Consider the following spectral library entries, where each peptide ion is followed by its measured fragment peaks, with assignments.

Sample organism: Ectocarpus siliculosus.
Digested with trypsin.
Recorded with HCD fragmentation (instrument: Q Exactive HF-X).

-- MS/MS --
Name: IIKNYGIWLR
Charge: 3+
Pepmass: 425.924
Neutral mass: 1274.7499
mass|abundance|ion
102.0919|103|
114.5657|47|
120.0812|129|
123.1172|777|
129.1025|618|
136.0759|142|imm. Y
143.0943|400|
143.1167|57|
145.0496|117|
159.0917|178|imm. W
162.0764|53|
166.1593|107|
175.1192|315|y(1)
184.1335|232|
193.1389|97|
199.1808|315|a(2)
202.1076|999|
216.1221|59|
225.1736|58|
226.1186|44|
227.1396|66|
227.1757|62|b(2)
228.1219|46|
229.1320|161|y(3)-NH3^2+
242.1868|63|
243.1467|93|
245.1499|143|
264.6680|44|
271.1757|45|y(2)-NH3
272.1764|64|
284.1857|270|
284.6836|457|
288.2032|210|y(2)
297.6916|43|
300.1697|62|
302.1966|58|
324.2175|82|
325.7225|346|
331.2056|66|
334.7287|50|
335.1351|52|int NYG
367.2600|73|
384.7360|147|
385.2298|43|
406.2538|46|
435.2332|44|
457.2537|48|y(3)-NH3
463.2302|91|int KNYG
474.2825|661|y(3)
485.2864|269|
516.7861|46|y(8)-NH3^2+
525.2989|166|y(8)^2+
526.3229|58|
528.3289|43|
548.3222|47|
566.2938|48|
567.3666|92|
576.3079|47|
587.3693|117|y(4)
644.3881|146|y(5)
685.3899|105|
689.3951|62|b(6)
807.4517|124|y(6)
921.4943|265|y(7)
Match probability: 0.99